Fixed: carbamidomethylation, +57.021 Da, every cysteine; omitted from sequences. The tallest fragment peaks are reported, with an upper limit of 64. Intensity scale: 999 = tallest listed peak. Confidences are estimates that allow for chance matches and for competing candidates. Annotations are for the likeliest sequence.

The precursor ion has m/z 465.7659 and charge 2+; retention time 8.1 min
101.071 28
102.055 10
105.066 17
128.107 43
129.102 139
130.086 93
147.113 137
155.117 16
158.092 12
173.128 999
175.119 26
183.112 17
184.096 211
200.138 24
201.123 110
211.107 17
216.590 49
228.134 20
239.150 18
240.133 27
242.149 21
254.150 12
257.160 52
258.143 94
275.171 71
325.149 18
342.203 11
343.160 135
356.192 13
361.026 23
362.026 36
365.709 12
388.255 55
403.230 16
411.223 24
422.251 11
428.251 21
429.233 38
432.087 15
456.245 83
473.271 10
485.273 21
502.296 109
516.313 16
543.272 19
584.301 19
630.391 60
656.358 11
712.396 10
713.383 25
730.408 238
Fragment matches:
mz,ion
147.113,y1
275.171,y2
388.255,y3
502.296,y4
730.408,y5
365.709,y5^2
422.251,y6^2
201.123,b2
429.233,b3
543.272,b4
656.358,b5
129.102,y1-H2O
130.086,y1-NH3
257.160,y2-H2O
258.143,y2-NH3
485.273,y4-NH3
713.383,y5-NH3
183.112,b2-H2O
411.223,b3-H2O
173.128,a2
200.138,int. NI-CO
228.134,int. NI
242.149,int. IQ
342.203,int. IK[Succinyl]
343.160,int. K[Succinyl]N
356.192,int. NIQ
456.245,int. IK[Succinyl]N
584.301,int. K[Succinyl]NIQ
101.071,Q immonium
Best match: SIK[Succinyl]NIQK
Confidence: 99%
Mods: succinylation on K3
Formula: C40H71N11O14
Theoretical neutral mass: 929.5182 Da
Error: -1.0 ppm
Share of listed intensity explained: 79%
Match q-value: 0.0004
Protein match: ATP synthase F(1) complex subunit gamma, mitochondrial (Atp5f1c, Q91VR2)
Measured neutral mass: 929.517 Da
Residues the ladder does not order: none

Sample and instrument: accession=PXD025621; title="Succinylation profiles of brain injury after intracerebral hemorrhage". The sample was obtained from Mus musculus. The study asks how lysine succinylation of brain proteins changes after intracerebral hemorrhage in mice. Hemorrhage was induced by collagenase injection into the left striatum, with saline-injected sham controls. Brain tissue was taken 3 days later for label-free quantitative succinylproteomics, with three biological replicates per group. Experimental condition: strain: C57BL/6; material: brain tissue; treatment: sham (saline injection); time: 3 days after surgery; extract: succinyllysine-enriched peptides. Digested with trypsin. The instrument in this experiment was Q Exactive HF; ions were fragmented by HCD.